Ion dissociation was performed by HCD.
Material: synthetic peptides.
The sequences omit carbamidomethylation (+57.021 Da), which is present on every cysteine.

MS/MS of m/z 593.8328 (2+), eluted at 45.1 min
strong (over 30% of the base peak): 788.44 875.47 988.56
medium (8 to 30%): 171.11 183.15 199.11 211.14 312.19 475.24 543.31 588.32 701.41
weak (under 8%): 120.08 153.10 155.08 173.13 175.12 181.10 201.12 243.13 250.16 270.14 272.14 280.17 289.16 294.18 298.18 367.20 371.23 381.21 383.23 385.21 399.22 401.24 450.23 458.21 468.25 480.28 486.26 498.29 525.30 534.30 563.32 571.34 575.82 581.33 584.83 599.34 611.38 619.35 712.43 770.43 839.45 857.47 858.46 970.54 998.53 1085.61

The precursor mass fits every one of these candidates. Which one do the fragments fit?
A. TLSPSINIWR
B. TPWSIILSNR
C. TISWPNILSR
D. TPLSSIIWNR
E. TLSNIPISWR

TPLSSIIWNR, labeled D.

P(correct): 99%
Identified fragments: 875.47 = y7, 988.56 = y8, 788.44 = y6, 588.32 = y4, 543.31 = y9^2+, 199.11 = b2, 171.11 = a2, 475.24 = y3, 701.41 = y5, 183.15 = internal-PL-CO, 312.19 = b3, 211.14 = internal-PL, 584.83 = p-H2O^2+, 399.22 = b4, 534.30 = y9-H2O^2+, 294.18 = b3-H2O, 298.18 = internal-PLS, 175.12 = y1, 1085.61 = y9, 289.16 = y2, 381.21 = b4-H2O, 581.33 = b6-H2O, 468.25 = b5-H2O, 857.47 = y7-H2O, 201.12 = internal-LS, 970.54 = y8-H2O, 486.26 = b5, 173.13 = internal-LS-CO, 458.21 = y3-NH3, 385.21 = internal-PLSS, 599.34 = b6, 611.38 = internal-PLSSII, 272.14 = y2-NH3, 498.29 = internal-PLSSI, 401.24 = internal-LSSI, 571.34 = a6, 371.23 = a4, 280.17 = internal-PLS-H2O, 181.10 = b2-H2O, 770.43 = y6-H2O, 712.43 = b7